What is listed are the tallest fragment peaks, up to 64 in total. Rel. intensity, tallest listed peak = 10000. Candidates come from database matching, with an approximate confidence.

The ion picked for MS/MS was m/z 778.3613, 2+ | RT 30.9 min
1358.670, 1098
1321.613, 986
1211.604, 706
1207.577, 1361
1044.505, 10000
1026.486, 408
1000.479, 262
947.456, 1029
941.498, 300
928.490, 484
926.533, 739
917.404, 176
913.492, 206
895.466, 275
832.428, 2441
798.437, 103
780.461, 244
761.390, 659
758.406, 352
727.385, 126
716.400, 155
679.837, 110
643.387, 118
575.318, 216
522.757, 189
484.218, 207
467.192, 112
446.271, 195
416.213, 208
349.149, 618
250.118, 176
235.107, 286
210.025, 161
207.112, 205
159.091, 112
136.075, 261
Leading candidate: YANYPDAWETGIR
Posterior probability: 0.99
Calculated mass: 1554.7103 Da; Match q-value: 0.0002; Protein: Starch synthase, chloroplastic/amyloplastic (PPAR00522_LOCUS18337, A0A7S0YPD4); Protein positions: 201-213; Neutral mass: 1554.708 Da
Peaks accounted for: 446.271 -> y4, 575.318 -> y5, 761.390 -> y6, 832.428 -> y7, 947.456 -> y8, 1044.505 -> y9, 522.757 -> y9++, 1207.577 -> y10, 1321.613 -> y11, 235.107 -> b2, 349.149 -> b3, 207.112 -> a2, 136.075 -> imm(Y), 159.091 -> imm(W)

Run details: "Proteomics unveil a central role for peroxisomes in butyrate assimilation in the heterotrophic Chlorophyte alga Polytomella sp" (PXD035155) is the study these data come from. The material is from Polytomella sp. SAG 198.80. Conditions of this sample: strain: SAG 198.80; material: cells; medium: HBP medium with butyrate (1 gC/L); time: exponential growth phase. The digest was prepared with trypsin. Run on Q Exactive HF.